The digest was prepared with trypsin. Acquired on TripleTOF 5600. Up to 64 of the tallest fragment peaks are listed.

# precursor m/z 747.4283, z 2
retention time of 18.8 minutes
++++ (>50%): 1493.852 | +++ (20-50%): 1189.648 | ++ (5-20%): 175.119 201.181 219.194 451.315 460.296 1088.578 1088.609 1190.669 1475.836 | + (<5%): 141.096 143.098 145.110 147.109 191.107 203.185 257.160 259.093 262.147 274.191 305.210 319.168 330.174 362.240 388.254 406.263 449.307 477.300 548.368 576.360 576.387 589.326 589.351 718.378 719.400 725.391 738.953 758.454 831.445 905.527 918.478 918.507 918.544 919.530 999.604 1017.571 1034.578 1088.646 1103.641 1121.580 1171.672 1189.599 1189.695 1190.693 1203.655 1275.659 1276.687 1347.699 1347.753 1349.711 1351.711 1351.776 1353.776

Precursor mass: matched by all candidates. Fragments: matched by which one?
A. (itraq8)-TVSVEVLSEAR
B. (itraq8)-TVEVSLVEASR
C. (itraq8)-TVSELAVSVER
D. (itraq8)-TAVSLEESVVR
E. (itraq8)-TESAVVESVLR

D
Matched ions (b and y): 4 for A, 4 for B, 6 for C, 15 for D and 3 for E.

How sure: 99%
Assigned peaks:
175.119  y1
274.191  y2
460.296  y4
589.326  y5
718.378  y6
831.445  y7
918.478  y8
1017.571  y9
1088.609  y10
406.263  b1
477.300  b2
576.360  b3
905.527  b6
1034.578  b7
1121.580  b8
257.160  y2-NH3
449.307  a2
548.368  a3
1493.852  p